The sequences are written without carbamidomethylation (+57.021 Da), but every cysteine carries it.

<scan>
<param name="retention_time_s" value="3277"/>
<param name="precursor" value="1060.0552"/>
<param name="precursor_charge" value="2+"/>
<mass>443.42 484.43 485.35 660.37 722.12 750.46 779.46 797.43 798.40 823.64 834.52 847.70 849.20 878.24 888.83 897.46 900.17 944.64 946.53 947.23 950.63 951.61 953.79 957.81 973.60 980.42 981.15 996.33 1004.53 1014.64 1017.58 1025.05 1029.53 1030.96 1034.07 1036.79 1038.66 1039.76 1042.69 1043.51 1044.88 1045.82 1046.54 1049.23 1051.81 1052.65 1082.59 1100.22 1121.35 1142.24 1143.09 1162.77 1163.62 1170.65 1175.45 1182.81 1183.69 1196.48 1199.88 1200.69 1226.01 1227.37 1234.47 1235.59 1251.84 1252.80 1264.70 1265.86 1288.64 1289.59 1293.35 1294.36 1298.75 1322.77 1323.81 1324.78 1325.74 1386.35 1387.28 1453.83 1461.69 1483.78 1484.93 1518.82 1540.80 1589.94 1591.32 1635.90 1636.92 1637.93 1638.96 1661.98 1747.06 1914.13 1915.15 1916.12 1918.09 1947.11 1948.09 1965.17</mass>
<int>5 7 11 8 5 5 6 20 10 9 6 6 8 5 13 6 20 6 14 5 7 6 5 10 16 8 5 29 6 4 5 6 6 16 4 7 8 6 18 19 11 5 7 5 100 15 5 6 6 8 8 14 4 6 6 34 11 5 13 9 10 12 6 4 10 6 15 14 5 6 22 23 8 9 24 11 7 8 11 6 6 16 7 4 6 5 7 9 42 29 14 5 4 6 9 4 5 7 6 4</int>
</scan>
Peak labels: 950.63 [y(10)] | 1251.84 [y(13)] | 1322.77 [y(14)] | 1635.90 [y(17)] | 484.43 [b(4)] | 797.43 [b(7)] | 1038.66 [b(10)] | 779.46 [b(7)-H2O] | 897.46 [a(9)] | 798.40 [b(7) 13C] | 1039.76 [b(10) 13C] | 1252.80 [y(13) 13C]
Top candidate: EVVRPSEAGLMGAYGAALTAR - probable, 90%
PTMs: none; Precursor error: +3.1 ppm; Bond coverage: 5 of 20; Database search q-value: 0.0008; Order not shown by the fragments: E1-R4, P5-E7, G9-L10, G12-R21

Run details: The specimen is from Cutibacterium granulosum DSM 20700. Digested with trypsin. Fragment spectra were generated by CID and measured on Orbitrap Fusion Lumos. Fragment masses are of low resolution, good to about 0.5 m/z.